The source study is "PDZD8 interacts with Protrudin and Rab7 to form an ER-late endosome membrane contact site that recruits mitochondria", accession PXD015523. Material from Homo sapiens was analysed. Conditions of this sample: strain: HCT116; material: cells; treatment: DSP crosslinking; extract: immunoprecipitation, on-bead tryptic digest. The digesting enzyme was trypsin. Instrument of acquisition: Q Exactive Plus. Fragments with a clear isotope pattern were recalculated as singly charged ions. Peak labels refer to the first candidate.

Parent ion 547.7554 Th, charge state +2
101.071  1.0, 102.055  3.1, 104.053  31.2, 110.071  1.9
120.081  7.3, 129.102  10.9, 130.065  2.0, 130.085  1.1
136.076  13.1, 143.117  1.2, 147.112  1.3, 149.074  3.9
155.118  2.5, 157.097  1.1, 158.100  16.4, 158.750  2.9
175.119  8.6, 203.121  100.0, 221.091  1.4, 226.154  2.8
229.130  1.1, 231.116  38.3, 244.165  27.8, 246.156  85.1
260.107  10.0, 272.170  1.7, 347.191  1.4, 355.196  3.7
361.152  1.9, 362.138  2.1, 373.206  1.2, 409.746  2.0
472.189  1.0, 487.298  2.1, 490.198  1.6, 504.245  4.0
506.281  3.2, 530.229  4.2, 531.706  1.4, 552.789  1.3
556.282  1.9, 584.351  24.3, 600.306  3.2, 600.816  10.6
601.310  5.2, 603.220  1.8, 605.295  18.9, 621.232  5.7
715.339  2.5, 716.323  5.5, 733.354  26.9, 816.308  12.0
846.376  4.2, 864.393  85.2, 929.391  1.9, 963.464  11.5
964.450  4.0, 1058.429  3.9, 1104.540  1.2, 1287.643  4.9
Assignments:
147.112: y1
244.165: y2
373.206: y3
504.245: y4
605.295: y5
733.354: y6
864.393: y7
963.464: y8
231.116: b2
129.102: y1-H2O
130.085: y1-NH3
226.154: y2-H2O
355.196: y3-H2O
715.339: y6-H2O
716.323: y6-NH3
846.376: y7-H2O
203.121: a2
260.107: internal MQ
361.152: internal MQT
362.138: internal TME
490.198: internal QTME
101.071: imm Q
102.055: imm E
104.053: imm M
Hits:
* MVMQTMEPK (near certain)
Modifications: none
Elemental formula: C45H79N11O14S3
Backbone bonds with an ion: 8 of 8
Protein: Protein Hook homolog 2 (HOOK2, Q96ED9)
Residues: 609-617
Taxon: Homo sapiens
Order not fixed by the main ion series: none